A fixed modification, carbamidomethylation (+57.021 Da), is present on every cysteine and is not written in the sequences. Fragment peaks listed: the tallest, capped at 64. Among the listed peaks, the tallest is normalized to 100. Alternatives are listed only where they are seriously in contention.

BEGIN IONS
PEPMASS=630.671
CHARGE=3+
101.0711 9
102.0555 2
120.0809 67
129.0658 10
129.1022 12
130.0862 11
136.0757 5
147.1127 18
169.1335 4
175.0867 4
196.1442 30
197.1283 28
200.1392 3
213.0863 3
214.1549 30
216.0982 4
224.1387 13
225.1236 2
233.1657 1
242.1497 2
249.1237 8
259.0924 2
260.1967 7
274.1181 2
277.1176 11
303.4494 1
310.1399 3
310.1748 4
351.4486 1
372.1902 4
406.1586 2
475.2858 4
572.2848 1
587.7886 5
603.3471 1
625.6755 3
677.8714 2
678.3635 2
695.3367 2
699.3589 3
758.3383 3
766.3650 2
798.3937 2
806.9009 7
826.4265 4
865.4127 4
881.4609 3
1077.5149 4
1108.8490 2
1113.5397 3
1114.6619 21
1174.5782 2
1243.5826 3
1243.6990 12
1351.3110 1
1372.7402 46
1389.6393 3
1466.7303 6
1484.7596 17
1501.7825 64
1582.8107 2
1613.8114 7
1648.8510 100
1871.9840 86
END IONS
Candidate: QIFEEEIRELQSQIK [almost certain, 99%]
Mods: none
Monoisotopic mass: 1888.9894 Da
Matched intensity: 65%
Bonds covered: 10 of 14
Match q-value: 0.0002
Protein: Keratin, type II cytoskeletal 8 (krt8, Q6NWF6)
Taxon: Danio rerio
Residues the ladder does not order: Q1-I2, I7-E9, S12-Q13
Annotation:
1648.85  y13
120.08  F immonium
1501.78  y12
1372.74  y11
214.15  a2
1114.66  y9
147.11  y1
224.14  b2-H2O
129.10  y1-H2O
1243.70  y10
130.09  y1-NH3
277.12  int. FE
101.07  a1
249.12  int. FE-CO
806.90  b13-H2O(2+)
260.20  y2
587.79  b9(2+)
475.29  y4
372.19  b3-NH3
216.10  int. QS
699.36  b11-H2O(2+)
758.34  b6-H2O
677.87  y11-H2O(2+)
242.15  b2
102.06  E immonium
1174.58  b9
406.16  int. FEE
259.09  int. EE
678.36  y11-NH3(2+)
225.12  b2-NH3
603.35  y5

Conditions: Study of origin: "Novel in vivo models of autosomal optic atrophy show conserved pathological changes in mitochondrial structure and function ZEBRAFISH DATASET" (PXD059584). Taxonomy: Danio rerio. Recorded for this sample: material: larval heads. Enzymatic digestion was performed using trypsin. Run on Q Exactive. Note that fragments of known charge are reported as if singly charged.